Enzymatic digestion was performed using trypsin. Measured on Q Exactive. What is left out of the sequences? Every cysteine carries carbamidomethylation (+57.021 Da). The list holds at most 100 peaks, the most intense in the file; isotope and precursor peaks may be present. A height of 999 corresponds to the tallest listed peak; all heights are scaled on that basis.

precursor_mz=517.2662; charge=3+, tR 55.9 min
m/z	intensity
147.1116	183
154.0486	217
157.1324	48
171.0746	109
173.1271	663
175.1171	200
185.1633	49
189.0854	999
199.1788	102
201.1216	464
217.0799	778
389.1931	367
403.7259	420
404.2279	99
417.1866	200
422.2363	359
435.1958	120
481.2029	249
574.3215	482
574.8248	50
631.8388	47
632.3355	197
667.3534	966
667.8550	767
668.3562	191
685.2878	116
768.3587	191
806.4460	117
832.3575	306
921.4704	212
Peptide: SEADLLDIRN(+0.98)FGAK (fairly high)
Modifications: deamidation on N10; Chemical formula: C67H108N18O24; Explained intensity: 66%; Bonds covered: 7 of 13; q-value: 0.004; Neutral mass: 1548.777 Da
Fragment annotation: 147.1116 [y1], 189.0854 [a2], 201.1216 [y2-NH3], 217.0799 [b2], 403.7259 [y7++], 404.2279 [y4-H2O], 422.2363 [y4], 574.3215 [y10++], 574.8248 [y10++ iso1], 631.8388 [y11++], 667.3534 [y12++], 667.8550 [y12++ iso1], 668.3562 [y12++ iso2], 806.4460 [y7], 921.4704 [y8]